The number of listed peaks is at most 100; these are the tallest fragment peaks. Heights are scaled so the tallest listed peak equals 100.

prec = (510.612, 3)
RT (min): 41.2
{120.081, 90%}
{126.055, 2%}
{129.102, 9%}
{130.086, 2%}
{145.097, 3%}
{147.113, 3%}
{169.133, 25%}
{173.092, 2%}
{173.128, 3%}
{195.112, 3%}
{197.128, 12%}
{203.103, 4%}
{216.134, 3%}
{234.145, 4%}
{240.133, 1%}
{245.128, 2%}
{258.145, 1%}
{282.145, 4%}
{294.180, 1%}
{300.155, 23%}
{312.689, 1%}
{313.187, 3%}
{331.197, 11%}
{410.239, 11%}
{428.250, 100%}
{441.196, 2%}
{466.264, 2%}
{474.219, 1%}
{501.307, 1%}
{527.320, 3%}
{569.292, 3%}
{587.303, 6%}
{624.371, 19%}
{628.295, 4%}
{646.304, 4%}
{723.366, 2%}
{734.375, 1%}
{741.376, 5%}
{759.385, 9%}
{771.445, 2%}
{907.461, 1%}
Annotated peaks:
y1	147.113
y2	234.145
y3	331.197
y4	428.250
y5	527.320
y6	624.371
y6(2+)	312.689
y7	771.445
b2	173.092
b6	646.304
b7	759.385
y1-H2O	129.102
y1-NH3	130.086
y2-H2O	216.134
y3-H2O	313.187
y4-H2O	410.239
b6-H2O	628.295
b7-H2O	741.376
a2	145.097
int(PV-CO)	169.133
int(PP)	195.112
int(PV)	197.128
int(KE-H2O)	240.133
int(FP)	245.128
int(KE)	258.145
int(PPS)	282.145
int(PVP)	294.180
int(KEES)	474.219
Imm-F	120.081
Top candidate: TAKEESLFPVPPSK - secure
Calculated mass: 1528.8137 Da | Share of listed intensity explained: 87% | Bonds covered: 9 of 13 | From protein: Tumor necrosis factor receptor superfamily member 27 (EDA2R, Q9HAV5) | Residues: 183-196 | Neutral mass: 1528.814 Da

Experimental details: The origin of the sample is Homo sapiens. The proteins had been digested by trypsin. Which fragmentation method? HCD.